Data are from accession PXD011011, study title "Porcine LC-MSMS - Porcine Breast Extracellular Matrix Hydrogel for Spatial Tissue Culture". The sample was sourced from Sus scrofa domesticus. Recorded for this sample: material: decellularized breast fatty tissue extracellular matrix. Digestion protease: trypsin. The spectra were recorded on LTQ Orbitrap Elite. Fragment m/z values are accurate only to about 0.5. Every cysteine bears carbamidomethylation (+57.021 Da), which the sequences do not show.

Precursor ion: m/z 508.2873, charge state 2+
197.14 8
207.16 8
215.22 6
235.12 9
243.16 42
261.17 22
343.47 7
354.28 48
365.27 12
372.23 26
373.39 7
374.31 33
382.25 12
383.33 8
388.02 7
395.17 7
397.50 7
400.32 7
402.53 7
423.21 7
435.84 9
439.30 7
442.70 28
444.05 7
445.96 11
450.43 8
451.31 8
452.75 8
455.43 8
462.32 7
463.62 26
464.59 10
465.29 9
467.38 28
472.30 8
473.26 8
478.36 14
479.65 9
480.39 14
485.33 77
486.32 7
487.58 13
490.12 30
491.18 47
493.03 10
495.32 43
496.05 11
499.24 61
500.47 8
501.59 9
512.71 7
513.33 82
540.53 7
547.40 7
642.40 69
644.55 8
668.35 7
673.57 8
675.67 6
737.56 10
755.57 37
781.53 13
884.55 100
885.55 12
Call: TIQGLEIEL - tentative / TLQGLEIEL - tentative
These differ only by I and L, which have the same mass.
Measured neutral mass: 1014.560 Da
Fragment matches for the leading candidate:
* 197.14 = b2-18
* 215.22 = b2
* 261.17 = y2
* 374.31 = y3
* 382.25 = b4-18
* 400.32 = b4
* 495.32 = b5-18
* 499.24 = p-18(2+)
* 513.33 = b5
* 642.40 = b6
* 673.57 = y6
* 737.56 = b7-18
* 755.57 = b7
* 884.55 = b8
* 885.55 = b8 13C